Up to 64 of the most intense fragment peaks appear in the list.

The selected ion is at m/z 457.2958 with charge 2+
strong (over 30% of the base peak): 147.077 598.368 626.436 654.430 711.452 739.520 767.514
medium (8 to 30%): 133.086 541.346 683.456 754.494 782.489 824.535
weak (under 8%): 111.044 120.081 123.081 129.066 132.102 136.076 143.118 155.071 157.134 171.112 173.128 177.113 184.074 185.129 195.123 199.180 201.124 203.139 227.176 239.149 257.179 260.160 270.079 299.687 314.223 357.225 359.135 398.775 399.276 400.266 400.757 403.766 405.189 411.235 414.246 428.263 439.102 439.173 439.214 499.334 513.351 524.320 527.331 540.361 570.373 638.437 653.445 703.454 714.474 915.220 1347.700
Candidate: RSLALLGAL [0.70]; SLRALLLGA [0.20]
Fragment assignments, assuming the first:
132.102: y1
185.129: y2-H2O
203.139: y2
260.160: y3
357.225: b3
400.266: a4
411.235: b4-NH3
428.263: b4
513.351: a5
524.320: b5-NH3
541.346: b5
626.436: a6
654.430: b6
683.456: a7
711.452: b7
754.494: a8
782.489: b8

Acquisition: Species: Homo sapiens. Sample conditions: material: primary tumor tissue (colon); clinical group: colorectal adenocarcinoma; extract: HLA class I peptides (W6/32 immunoprecipitation). Which protease was used? None; the peptides were measured undigested. MS/MS acquired on Orbitrap Ascend.